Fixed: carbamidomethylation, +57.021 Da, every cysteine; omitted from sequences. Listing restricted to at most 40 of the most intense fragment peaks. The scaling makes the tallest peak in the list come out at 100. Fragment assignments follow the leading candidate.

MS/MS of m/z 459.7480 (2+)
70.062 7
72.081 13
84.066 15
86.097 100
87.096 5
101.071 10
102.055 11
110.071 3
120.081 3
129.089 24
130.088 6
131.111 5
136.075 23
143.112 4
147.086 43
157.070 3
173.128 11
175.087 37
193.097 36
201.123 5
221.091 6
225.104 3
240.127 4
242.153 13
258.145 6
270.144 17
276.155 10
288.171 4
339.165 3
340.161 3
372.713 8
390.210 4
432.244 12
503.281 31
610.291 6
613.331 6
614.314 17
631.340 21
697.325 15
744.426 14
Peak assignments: 276.16 [y2]; 432.24 [y4]; 503.28 [y5]; 631.34 [y6]; 744.43 [y7]; 372.71 [y7^2+]; 130.09 [y1-NH3]; 258.15 [y2-H2O]; 613.33 [y6-H2O]; 614.31 [y6-NH3]; 270.14 [b3-H2O]; 173.13 [internal-SL-CO]; 201.12 [internal-SL]; 72.08 [immonium V]; 86.10 [immonium L/I]; 101.07 [immonium Q]; 102.06 [immonium E]
Peptide: SSLQAGVEK
Confidence: almost certain
Could also be: -
Mods: none
Molecular formula: C38H67N11O15
Precursor mass error: -0.4 ppm
Share of listed intensity explained: 52%

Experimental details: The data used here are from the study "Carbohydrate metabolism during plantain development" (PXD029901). organism=Musa AAB Group. Fruit pulp proteomes of two plantain banana cultivars were followed from bunch emergence to maturity to study starch and sugar synthesis and breakdown. Five plants per cultivar were sampled repeatedly, one fruit per plant, at successive weeks after bunch emergence (6 to 12 weeks analysed by proteomics), combined with metabolite quantification and flux modelling. Recorded for this sample: material: fruit pulp; extract: phenol extraction, ammonium acetate precipitation, tryptic digest. Protein cleavage by trypsin. Instrument: Q Exactive.